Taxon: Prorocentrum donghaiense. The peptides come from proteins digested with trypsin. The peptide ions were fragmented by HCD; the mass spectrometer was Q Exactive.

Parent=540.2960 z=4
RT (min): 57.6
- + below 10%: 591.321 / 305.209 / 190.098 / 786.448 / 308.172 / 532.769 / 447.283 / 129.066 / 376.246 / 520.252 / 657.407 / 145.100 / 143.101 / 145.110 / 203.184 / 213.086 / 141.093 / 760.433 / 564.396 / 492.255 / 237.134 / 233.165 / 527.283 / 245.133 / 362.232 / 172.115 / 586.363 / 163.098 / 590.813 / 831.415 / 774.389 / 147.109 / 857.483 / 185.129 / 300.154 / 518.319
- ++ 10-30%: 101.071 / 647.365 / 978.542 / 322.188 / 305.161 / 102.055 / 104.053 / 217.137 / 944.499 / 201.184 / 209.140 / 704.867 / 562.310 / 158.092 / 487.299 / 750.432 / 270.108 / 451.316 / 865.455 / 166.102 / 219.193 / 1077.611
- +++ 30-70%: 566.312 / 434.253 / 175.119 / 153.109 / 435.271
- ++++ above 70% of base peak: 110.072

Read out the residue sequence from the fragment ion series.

The precursor has m/z 540.2960 and charge 4+, which gives a neutral mass of 2157.155 Da.

y ladder, read from the C-terminal end, beginning with water plus a proton (19.018):
y1 175.119: +156.101 = R
y2 322.188: +147.069 = F
y3 435.271: +113.083 = L/I
y4 566.312: +131.041 = M
y6 750.432: +184.120 = a mass that would fit A + L/I
y7 865.455: +115.023 = D
y8 978.542: +113.087 = L/I
y9 1077.611: +99.069 = V
Step from the final y ion to the whole peptide (MH+): 1080.55 = a gap, not read here

b ladder, starting at 1.007 for a proton, read from the N-terminus:
b1 434.253: +433.246 = E with the terminal +304.21
b2 562.310: +128.057 = Q
b4 774.389: +212.079 = a mass that would fit D + P
b5 831.415: +57.026 = G
b6 944.499: +113.084 = L/I

Across the two ladders, b 944.499 to the complement of y 1077.611: 137.06 = H

Result: (itraq8)-EQ[212.079]GLHVLD[184.120]MLFR, incomplete where a mass is shown. I and L are not distinguished.

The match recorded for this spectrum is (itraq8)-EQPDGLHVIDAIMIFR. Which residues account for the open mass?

212.079 = PD (calculated 212.080)
184.120 = AI (calculated 184.121)
Its calculated mass is 2157.156 Da, and the precursor gives 2157.155.

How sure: high
Ion assignments:
101.07 → imm. Q
102.06 → imm. E
104.05 → imm. M
110.07 → imm. H
158.09 → y1-NH3
175.12 → y1
185.13 → int(AI)
209.14 → int(HV-CO)
213.09 → int(PD)
217.14 → int(IM-CO)
237.13 → int(HV)
245.13 → int(IM)
270.11 → int(PDG)
300.15 → int(IDA)
305.16 → y2-NH3
305.21 → whole tag
308.17 → int(GLH)
322.19 → y2
434.25 → b1
435.27 → y3
520.25 → int(PDGLH)
532.77 → b7-NH3 2+
562.31 → b2
566.31 → y4
590.81 → b8 2+
647.37 → b9 2+
704.87 → b10 2+
750.43 → y6
774.39 → b4
831.42 → b5
865.46 → y7
944.50 → b6
978.54 → y8
1077.61 → y9